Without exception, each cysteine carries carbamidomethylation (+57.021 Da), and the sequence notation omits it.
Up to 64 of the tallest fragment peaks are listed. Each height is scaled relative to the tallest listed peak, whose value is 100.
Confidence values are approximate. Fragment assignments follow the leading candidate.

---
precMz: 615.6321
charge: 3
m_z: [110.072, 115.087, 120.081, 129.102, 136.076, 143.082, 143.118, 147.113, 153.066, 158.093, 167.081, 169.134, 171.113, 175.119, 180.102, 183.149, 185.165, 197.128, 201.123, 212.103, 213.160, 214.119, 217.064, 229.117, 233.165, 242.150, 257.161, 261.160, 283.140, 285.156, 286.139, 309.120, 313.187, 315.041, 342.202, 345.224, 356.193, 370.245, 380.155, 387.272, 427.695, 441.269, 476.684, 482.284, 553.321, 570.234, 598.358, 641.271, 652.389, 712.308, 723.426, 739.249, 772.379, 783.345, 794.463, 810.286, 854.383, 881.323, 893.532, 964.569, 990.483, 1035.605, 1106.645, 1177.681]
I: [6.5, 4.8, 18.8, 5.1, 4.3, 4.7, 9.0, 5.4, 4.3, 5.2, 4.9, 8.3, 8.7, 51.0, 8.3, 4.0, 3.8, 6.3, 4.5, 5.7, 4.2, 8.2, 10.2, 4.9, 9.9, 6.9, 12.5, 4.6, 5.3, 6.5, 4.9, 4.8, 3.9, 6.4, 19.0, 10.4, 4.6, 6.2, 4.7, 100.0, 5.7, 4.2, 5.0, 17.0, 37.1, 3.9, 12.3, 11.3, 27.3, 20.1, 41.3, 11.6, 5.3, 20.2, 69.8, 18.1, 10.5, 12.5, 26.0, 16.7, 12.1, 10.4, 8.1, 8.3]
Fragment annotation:
175.119 y1 +R
345.224 y3 +GL
482.284 y4 +H
553.321 y5 +A
652.389 y6 +V
723.426 y7 +A
794.463 y8 +A
893.532 y9 +V
964.569 y10 +A
1035.605 y11 +A
1106.645 y12 +A
1177.681 y13 +A
315.041 b2 +M[Oxidation]S[Phospho]
739.249 b7
810.286 b8 +A
881.323 b9 +A
158.093 y1-NH3
217.064 b2-H3PO4
570.234 b6-H3PO4
641.271 b7-H3PO4
712.308 b8-H3PO4
783.345 b9-H3PO4
854.383 b10-H3PO4
115.087 internal-AA-CO
143.082 internal-AA
143.118 internal-AV-CO
171.113 internal-AV
212.103 internal-PN
214.119 internal-AAA
242.150 internal-AAV
283.140 internal-PNA
285.156 internal-AAAA
313.187 internal-AAAV
110.072 imm(H)
Best match: M[Oxidation]S[Phospho]PNAAAAAAVAAVAHGLR [high]
Theoretical neutral mass: 1843.8764 Da
Share of listed intensity explained: 63%
Cleavages seen: 13 of 18
Measured neutral mass: 1843.874 Da

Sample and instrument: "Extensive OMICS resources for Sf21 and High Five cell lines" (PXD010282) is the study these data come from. Species in the dataset: Spodoptera frugiperda and Trichoplusia ni. Conditions of this sample: strain: Sf21; material: cells; extract: tryptic peptides, high pH reversed-phase prefractionated; method: MaxQuant Andromeda peak list, HCD FTMS. Peptides were generated by digestion with trypsin. Note that fragments of known charge are reported as if singly charged.